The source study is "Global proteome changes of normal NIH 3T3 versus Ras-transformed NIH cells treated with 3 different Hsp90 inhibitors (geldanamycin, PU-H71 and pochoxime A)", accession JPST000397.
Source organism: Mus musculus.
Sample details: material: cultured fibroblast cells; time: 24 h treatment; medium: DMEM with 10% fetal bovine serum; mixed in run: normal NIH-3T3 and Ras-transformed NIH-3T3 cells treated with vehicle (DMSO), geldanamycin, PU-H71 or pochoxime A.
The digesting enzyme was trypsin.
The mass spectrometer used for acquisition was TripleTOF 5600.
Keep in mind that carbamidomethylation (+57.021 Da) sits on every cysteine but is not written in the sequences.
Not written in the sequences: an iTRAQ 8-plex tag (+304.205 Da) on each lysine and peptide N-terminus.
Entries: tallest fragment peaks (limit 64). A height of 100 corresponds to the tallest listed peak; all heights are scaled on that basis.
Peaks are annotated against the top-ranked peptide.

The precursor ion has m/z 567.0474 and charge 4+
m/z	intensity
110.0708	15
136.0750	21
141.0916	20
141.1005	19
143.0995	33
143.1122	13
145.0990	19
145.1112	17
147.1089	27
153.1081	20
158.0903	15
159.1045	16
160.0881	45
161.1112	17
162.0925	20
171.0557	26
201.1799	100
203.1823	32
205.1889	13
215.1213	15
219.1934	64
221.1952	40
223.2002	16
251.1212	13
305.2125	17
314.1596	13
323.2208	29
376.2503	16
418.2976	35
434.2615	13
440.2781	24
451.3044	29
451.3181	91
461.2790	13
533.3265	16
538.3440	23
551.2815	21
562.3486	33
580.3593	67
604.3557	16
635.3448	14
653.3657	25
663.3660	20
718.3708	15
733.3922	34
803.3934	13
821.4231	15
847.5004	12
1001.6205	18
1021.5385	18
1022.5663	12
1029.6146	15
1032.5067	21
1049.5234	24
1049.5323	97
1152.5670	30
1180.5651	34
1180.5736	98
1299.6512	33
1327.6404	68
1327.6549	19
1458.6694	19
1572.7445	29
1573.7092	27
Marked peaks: b7 (1180.5736) | b6 (1049.5323) | y1 (451.3181) | b8 (1327.6404) | y2 (580.3593) | y2-H2O (562.3486) | a8 (1299.6512) | b2 (551.2815) | b6-NH3 (1032.5067) | y8-H2O (1327.6549) | b9 (1458.6694) | a6 (1021.5385) | intact tag (305.2125) | b4 (821.4231)
Top candidate: MDRNVEMFMNIEK (very strong)
Chemical formula: C83[13C]14H161N25[15N]2O28S3; Backbone bonds with an ion: 8 of 12; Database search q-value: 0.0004; From protein: SWI/SNF complex subunit SMARCC1 (Smarcc1, P97496); Species: Mus musculus; Measured neutral mass: 2264.160 Da; Residues whose order the peaks leave open: M1-D2, R3-N4, V5-E6, N10-I11